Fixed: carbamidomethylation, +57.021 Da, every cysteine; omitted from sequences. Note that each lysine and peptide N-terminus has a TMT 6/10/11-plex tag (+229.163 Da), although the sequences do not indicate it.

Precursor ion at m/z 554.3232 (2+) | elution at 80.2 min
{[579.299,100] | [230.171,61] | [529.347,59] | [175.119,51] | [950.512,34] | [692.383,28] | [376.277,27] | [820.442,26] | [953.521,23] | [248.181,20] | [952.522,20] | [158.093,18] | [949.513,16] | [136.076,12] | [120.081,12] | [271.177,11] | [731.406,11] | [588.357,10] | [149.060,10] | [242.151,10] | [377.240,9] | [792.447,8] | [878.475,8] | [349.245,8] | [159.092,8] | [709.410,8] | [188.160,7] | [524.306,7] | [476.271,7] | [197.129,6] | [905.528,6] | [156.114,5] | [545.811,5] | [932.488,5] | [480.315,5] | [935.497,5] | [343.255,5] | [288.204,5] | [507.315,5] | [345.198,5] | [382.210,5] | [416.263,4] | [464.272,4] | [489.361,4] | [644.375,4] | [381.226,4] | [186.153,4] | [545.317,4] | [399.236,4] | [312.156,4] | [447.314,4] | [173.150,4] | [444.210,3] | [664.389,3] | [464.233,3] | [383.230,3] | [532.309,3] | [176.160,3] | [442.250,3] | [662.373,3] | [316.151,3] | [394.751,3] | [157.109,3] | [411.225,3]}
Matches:
1. FSDIQIR (0.99)
Modified residues: only the fixed ones | Molecular formula: C47[13C]4H83N12[15N]O14 | Explained intensity: 59% | Order not fixed by the main ion series: none
Marked peaks: [(120.081, "imm F"), (157.109, "y1-H2O"), (158.093, "y1-NH3"), (175.119, "y1"), (230.171, "whole tag"), (242.151, "internal IQ"), (271.177, "y2-NH3"), (288.204, "y2"), (316.151, "internal SDI"), (349.245, "a1"), (377.240, "b1"), (399.236, "y3-NH3"), (416.263, "y3"), (444.210, "internal SDIQ"), (464.272, "b2"), (529.347, "y4"), (545.317, "prec-H2O²⁺"), (545.811, "prec-NH3²⁺"), (579.299, "b3"), (644.375, "y5"), (664.389, "a4"), (692.383, "b4"), (731.406, "y6"), (792.447, "a5"), (820.442, "b5")]

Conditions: The sample was taken from Mus musculus. Sample details: material: spinal cord, Triton X-100 insoluble fraction; extract: 0.5% Triton X-100 insoluble fraction. Proteins were subjected to digestion with trypsin. These spectra were measured on Orbitrap Fusion Lumos.